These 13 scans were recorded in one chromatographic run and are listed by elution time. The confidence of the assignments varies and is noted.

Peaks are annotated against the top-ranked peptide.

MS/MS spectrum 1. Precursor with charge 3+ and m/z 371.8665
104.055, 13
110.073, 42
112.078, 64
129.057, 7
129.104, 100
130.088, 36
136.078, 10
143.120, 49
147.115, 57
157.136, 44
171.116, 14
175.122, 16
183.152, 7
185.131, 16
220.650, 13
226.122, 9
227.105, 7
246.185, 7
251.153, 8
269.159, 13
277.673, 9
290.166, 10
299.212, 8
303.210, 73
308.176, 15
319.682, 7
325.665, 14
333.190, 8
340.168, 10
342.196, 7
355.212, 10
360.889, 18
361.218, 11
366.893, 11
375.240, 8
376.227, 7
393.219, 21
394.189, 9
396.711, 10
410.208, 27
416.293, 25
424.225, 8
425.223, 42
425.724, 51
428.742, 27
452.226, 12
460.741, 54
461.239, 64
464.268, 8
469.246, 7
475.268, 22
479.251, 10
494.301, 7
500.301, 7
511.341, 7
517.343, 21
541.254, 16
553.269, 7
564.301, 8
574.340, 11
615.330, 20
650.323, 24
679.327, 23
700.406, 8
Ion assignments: y1 = 147.115 | y3 = 424.225 | y4 = 553.269 | y5 = 650.323 | y5++ = 325.665 | y8++ = 479.251 | b4 = 464.268 | y1-NH3 = 130.088 | a1 = 129.104 | a3 = 299.212 | internal GIH = 308.176 | immonium H = 110.073 | immonium Y = 136.078
ID: K(fo)GIHPEYNK
Conf.: 85%
Other candidates: (fo)-KGIHPEYNK (5%)

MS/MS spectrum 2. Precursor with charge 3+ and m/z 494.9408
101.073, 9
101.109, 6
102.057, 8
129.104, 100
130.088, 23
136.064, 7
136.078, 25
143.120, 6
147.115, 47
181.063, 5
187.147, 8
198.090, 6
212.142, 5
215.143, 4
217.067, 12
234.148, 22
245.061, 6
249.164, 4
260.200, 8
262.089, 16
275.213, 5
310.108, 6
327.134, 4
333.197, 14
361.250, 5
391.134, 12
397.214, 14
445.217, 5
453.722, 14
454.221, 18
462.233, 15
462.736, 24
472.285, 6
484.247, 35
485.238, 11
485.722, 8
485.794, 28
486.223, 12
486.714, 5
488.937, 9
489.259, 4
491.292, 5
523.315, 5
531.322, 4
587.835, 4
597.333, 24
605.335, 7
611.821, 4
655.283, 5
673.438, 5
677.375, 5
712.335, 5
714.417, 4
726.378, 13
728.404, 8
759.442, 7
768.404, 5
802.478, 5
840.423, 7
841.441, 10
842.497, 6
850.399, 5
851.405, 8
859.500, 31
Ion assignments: y1 = 147.115 | y2 = 275.213 | y4 = 491.292 | y5 = 605.335 | y6 = 768.404 | b4 = 472.285 | b6 = 714.417 | y1-H2O = 129.104 | y1-NH3 = 130.088 | a1 = 101.109 | precursor-NH3+++ = 488.937 | immonium E = 102.057 | immonium Y = 136.078
ID: KIETLEYNSEKK selected as M+1
Conf.: 99%

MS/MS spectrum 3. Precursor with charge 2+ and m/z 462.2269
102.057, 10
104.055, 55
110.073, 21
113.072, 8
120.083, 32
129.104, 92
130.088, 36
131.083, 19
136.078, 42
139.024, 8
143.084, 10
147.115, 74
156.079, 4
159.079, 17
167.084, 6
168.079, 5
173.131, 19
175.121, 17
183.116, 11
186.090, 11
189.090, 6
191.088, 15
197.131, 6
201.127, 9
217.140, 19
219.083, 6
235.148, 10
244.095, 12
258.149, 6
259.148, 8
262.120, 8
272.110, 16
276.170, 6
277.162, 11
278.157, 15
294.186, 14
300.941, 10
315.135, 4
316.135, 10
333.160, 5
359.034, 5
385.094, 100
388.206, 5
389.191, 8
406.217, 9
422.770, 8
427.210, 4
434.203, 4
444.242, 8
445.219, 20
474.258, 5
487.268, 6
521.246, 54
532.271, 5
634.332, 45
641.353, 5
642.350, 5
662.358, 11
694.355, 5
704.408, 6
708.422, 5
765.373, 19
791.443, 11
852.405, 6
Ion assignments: y1 = 147.115 | y2 = 278.157 | y3 = 406.217 | y4 = 521.246 | y5 = 634.332 | y6 = 765.373 | y7 = 852.405 | b2 = 159.079 | y1-H2O = 129.104 | y1-NH3 = 130.088 | y3-H2O = 388.206 | y3-NH3 = 389.191 | b3-H2O = 272.110 | a2 = 131.083 | immonium M = 104.055
ID: ASMIN(deam)QMK
Conf.: 99%

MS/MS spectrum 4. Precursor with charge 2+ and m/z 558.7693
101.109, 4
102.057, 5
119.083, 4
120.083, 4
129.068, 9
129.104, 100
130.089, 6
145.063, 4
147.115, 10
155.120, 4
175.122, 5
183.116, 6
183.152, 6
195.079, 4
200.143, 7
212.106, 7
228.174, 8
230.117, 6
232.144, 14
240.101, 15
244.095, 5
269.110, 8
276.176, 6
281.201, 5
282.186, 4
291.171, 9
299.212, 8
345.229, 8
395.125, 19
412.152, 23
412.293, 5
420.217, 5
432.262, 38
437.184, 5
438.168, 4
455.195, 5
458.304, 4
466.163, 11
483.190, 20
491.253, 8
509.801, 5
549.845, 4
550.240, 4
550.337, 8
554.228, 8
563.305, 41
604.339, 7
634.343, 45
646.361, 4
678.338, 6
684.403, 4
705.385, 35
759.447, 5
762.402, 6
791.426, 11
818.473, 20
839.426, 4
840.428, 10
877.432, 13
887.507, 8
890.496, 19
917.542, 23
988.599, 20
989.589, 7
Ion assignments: y1 = 175.122 | y2 = 232.144 | y3 = 345.229 | y4 = 432.262 | y5 = 563.305 | y6 = 634.343 | y7 = 705.385 | y8 = 762.402 | b4 = 412.152 | b5 = 483.190 | b6 = 554.228 | b2-H2O = 240.101 | b4-NH3 = 395.125 | b5-NH3 = 466.163 | a1 = 102.057 | a2 = 230.117 | a5 = 455.195
ID: EQN(-nh3)GAAMSLGR
Conf.: 75%

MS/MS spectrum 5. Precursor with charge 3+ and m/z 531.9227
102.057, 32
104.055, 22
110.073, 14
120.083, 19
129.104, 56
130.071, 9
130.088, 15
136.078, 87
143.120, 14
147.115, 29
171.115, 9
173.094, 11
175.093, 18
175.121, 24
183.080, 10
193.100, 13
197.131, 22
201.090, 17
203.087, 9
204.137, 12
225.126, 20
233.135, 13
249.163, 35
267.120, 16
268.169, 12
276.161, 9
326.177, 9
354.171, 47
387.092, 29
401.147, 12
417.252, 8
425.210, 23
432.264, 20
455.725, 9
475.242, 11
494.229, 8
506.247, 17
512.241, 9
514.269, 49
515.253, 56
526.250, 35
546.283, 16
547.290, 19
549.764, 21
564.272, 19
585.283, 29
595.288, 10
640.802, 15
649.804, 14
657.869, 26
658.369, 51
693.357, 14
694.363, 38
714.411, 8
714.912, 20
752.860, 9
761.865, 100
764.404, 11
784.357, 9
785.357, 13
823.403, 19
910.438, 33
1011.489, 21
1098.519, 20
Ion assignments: y1 = 147.115 | y2 = 276.161 | y3 = 432.264 | y4 = 547.290 | y5 = 694.363 | y6 = 823.403 | y7 = 910.438 | y7++ = 455.725 | y8 = 1011.489 | y8++ = 506.247 | y9 = 1098.519 | y9++ = 549.764 | y10++ = 585.283 | y11++ = 649.804 | y13++ = 761.865 | b2 = 183.080 | b4 = 425.210 | y1-H2O = 129.104 | y1-NH3 = 130.088 | y2-NH3++ = 130.071 | y11-H2O++ = 640.802 | y13-H2O++ = 752.860 | a3 = 268.169 | precursor-NH3+++ = 526.250 | internal Q(-nh3)LE = 354.171 | immonium E = 102.057 | immonium F = 120.083
ID: AQ(-nh3)LEASTSEFDREK
Conf.: 75%

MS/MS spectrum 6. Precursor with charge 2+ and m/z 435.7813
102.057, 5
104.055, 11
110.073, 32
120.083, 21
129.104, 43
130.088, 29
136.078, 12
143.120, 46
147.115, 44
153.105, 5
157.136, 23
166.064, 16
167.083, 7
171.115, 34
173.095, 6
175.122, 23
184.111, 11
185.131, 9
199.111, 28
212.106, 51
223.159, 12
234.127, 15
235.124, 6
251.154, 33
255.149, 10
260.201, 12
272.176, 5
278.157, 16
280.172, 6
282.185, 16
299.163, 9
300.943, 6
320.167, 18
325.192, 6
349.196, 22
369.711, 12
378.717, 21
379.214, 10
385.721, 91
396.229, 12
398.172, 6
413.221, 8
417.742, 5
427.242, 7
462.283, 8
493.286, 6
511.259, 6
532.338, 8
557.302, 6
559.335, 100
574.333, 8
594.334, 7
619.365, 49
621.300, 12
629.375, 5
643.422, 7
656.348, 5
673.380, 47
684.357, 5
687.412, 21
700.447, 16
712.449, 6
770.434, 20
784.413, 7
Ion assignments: y1 = 147.115 | y2 = 260.201 | y7 = 643.422 | y8 = 700.447 | b1 = 171.115 | y1-H2O = 129.104 | y1-NH3 = 130.088 | a1 = 143.120
ID: (cam)-LGGGVAVIK
Conf.: 55%

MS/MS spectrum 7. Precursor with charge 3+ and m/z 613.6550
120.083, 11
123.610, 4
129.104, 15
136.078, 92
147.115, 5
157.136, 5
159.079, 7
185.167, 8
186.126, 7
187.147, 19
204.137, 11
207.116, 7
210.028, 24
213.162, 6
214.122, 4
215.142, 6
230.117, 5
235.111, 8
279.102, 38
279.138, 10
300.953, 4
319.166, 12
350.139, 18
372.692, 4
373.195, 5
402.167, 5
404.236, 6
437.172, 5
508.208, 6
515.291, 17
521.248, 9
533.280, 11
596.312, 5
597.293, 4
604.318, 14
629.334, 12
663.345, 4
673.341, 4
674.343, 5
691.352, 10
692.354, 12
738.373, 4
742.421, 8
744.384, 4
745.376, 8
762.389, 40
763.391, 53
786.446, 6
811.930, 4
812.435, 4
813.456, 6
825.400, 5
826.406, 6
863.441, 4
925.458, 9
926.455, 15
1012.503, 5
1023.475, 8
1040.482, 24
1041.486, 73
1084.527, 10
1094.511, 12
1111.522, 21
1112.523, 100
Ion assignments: y1 = 147.115 | y2 = 204.137 | y3 = 319.166 | y5 = 515.291 | y6 = 629.334 | y7 = 742.421 | y8 = 813.456 | b9 = 863.441 | y1-H2O = 129.104 | y2-H2O = 186.126 | internal TGA = 230.117 | immonium F = 120.083 | immonium Y = 136.078
ID: EKTGAFTGAYAINPVN(deam)GK
Conf.: 90%

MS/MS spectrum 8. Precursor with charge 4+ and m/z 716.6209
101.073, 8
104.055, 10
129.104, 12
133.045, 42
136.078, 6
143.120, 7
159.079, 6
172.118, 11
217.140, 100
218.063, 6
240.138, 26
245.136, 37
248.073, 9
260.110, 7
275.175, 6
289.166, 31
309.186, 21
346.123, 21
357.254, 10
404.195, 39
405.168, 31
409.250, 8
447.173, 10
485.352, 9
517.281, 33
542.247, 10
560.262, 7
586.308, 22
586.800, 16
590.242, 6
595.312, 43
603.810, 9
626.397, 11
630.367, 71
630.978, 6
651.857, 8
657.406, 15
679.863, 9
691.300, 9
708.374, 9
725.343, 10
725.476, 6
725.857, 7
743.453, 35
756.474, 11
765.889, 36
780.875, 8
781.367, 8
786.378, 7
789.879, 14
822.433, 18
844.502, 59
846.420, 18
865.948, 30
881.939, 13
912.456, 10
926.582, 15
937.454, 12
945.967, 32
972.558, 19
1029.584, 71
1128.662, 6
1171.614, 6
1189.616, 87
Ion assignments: y10++ = 603.810 | y12++ = 725.343 | y13++ = 789.879 | y14++ = 846.420 | y15++ = 881.939 | y16++ = 945.967 | y16+++ = 630.978 | b6 = 626.397 | b7 = 725.476 | b11 = 1171.614 | y6-CH4SO = 708.374 | y13-H2O++ = 780.875 | y13-NH3++ = 781.367 | y16-NH3++ = 937.454 | immonium Q = 101.073 | immonium M = 104.055 | immonium C(cam) = 133.045 | immonium Y = 136.078
ID: VKDGLIVSC(cam)QALENEPLHSSYIM(ox)SR selected as M+1
Conf.: 85%

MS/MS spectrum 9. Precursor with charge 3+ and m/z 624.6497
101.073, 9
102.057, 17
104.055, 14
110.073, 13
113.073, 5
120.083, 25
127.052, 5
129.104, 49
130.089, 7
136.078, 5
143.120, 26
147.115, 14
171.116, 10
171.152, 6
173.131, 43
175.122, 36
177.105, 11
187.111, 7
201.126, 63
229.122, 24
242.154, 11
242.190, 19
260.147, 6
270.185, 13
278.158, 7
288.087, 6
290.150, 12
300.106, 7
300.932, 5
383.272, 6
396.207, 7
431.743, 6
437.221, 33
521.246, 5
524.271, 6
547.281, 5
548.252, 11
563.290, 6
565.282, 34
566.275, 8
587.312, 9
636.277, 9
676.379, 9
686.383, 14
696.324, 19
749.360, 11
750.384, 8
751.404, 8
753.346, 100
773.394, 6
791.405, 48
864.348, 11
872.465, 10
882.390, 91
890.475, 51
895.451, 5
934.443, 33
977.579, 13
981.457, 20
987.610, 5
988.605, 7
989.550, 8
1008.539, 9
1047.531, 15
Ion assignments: y1 = 175.122 | y2 = 290.150 | y3 = 437.221 | y4 = 565.282 | y5 = 696.324 | y6 = 753.346 | y7 = 882.390 | y8 = 981.457 | b5 = 563.290 | b6 = 676.379 | b7 = 791.405 | b7++ = 396.207 | b8 = 890.475 | b9 = 989.550 | y4-NH3 = 548.252 | b7-H2O = 773.394 | b8-H2O = 872.465 | a2 = 177.105 | internal LD-CO = 201.126 | internal LD = 229.122 | immonium Q = 101.073 | immonium E = 102.057 | immonium M = 104.055 | immonium F = 120.083
ID: GFKTELDVVEGMQFDR selected as M+1
Conf.: 99%

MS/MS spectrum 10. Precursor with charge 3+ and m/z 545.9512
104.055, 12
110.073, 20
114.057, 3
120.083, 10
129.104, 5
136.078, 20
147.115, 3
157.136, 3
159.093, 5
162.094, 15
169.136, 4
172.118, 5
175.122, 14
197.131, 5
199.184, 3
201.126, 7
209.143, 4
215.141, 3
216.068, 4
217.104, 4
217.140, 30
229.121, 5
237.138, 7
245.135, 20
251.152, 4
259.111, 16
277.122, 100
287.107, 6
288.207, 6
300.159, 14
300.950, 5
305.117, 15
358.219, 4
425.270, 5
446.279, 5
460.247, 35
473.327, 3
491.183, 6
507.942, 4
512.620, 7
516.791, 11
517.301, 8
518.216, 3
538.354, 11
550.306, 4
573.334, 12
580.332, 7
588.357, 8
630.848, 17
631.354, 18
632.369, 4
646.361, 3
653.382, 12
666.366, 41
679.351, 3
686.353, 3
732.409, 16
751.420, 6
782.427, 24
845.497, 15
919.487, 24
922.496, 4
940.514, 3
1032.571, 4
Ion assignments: y1 = 175.122 | y2 = 288.207 | y3 = 425.270 | y4 = 538.354 | y5 = 653.382 | y6 = 782.427 | y7 = 919.487 | y7++ = 460.247 | y8 = 1032.571 | y8++ = 516.791 | y9++ = 573.334 | y10++ = 630.848 | y11++ = 666.366 | b2 = 305.117 | b4 = 491.183 | b2-H2O = 287.107 | a1 = 114.057 | a2 = 277.122 | internal DL-CO = 201.126 | internal DL = 229.121 | internal LH = 251.152 | internal ADL = 300.159 | immonium H = 110.073 | immonium Y = 136.078 | y10++ isotope = 631.354
ID: (+26)-DYADLLHEDLHIR
Conf.: 75%

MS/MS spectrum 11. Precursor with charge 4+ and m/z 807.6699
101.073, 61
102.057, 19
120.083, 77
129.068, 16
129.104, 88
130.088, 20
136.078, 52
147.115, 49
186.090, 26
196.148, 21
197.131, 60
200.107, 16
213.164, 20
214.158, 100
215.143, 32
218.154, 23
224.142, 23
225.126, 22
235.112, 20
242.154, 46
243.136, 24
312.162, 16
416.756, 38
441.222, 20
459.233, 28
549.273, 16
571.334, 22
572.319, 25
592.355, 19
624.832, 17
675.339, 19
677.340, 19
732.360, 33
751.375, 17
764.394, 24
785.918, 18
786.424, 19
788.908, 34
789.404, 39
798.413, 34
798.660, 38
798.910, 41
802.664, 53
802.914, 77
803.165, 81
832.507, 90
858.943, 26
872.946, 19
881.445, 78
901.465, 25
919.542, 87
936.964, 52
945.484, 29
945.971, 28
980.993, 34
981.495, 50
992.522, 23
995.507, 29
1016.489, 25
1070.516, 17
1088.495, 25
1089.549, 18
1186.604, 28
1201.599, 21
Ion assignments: y1 = 147.115 | y2 = 218.154 | y5 = 592.355 | y8 = 901.465 | y9 = 1016.489 | y11 = 1186.604 | y12++ = 675.339 | y13++ = 732.360 | y14++ = 788.908 | y16++ = 881.445 | y17++ = 945.484 | y18++ = 980.993 | y26+++ = 995.507 | b2 = 242.154 | y1-H2O = 129.104 | y1-NH3 = 130.088 | y17-NH3++ = 936.964 | b2-H2O = 224.142 | b2-NH3 = 225.126 | b3-NH3 = 312.162 | b4-NH3 = 459.233 | b5-H2O = 571.334 | b5-NH3 = 572.319 | b8-NH3 = 992.522 | b10-NH3++ = 624.832 | a1 = 101.073 | a2 = 214.158 | precursor-H2O++++ = 802.664 | precursor-NH3++++ = 802.914 | internal QG = 186.090 | internal QA = 200.107 | internal SF = 235.112 | internal KYEQ = 549.273 | immonium E = 102.057 | immonium F = 120.083 | immonium Y = 136.078 | y14++ isotope = 789.404 | precursor-NH3++++ isotope = 803.165 | y18++ isotope = 981.495
ID: QLSFIKYEQQAQGQLNYGIDHGDINFAK selected as M+2
Conf.: 85%

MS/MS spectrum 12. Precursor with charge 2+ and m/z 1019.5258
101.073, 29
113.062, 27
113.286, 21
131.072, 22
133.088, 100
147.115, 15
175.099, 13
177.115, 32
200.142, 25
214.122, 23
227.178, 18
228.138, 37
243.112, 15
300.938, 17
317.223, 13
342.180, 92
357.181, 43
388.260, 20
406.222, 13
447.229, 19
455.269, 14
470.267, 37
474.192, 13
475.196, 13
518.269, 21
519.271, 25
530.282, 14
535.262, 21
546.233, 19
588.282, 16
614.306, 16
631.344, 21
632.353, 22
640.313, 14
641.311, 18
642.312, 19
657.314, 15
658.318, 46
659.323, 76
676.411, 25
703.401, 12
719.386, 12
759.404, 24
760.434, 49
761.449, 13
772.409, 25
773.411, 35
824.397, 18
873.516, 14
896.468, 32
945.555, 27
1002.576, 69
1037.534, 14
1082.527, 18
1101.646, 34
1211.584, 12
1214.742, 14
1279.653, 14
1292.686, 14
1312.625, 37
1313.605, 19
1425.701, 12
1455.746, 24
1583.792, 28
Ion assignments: y1 = 147.115 | y3 = 406.222 | y4 = 535.262 | y6 = 719.386 | y9 = 1082.527 | y10 = 1211.584 | y11 = 1312.625 | y12 = 1425.701 | y14 = 1583.792 | b2 = 214.122 | b3 = 342.180 | b4 = 455.269 | y2-H2O = 200.142 | immonium Q = 101.073
ID: VNQIGTLTETFDAIEM(cam)AK
Conf.: 70%

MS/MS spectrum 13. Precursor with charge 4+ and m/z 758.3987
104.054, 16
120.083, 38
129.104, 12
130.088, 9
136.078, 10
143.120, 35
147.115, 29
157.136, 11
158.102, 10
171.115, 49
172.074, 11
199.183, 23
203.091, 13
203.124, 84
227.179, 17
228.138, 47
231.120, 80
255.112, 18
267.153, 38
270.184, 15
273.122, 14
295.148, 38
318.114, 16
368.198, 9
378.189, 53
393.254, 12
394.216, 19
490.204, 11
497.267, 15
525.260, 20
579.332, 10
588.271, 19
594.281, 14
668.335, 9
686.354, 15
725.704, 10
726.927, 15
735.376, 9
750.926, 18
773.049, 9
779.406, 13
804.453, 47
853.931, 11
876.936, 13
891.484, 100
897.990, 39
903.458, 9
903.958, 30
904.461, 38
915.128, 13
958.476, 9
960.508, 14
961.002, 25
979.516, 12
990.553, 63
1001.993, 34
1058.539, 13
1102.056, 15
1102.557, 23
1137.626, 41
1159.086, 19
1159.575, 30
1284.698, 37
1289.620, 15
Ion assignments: y1 = 147.115 | y7 = 779.406 | y16++ = 876.936 | y17++ = 958.476 | y18++ = 1001.993 | y18+++ = 668.335 | y19++ = 1058.539 | y20++ = 1102.056 | y21++ = 1159.086 | y21+++ = 773.049 | b2 = 171.115 | b3 = 270.184 | y1-H2O = 129.104 | y1-NH3 = 130.088 | a2 = 143.120 | immonium M = 104.054 | immonium F = 120.083 | immonium Y = 136.078 | y20++ isotope = 1102.557
ID: AVVQMAINSLSYSEHGAIEHIFEELGGK selected as M+1
Conf.: 85%

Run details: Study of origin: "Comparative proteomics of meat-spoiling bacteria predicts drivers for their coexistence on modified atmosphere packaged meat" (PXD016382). Proteolytic enzyme: trypsin. Instrument: Q Exactive HF-X; fragmentation: HCD.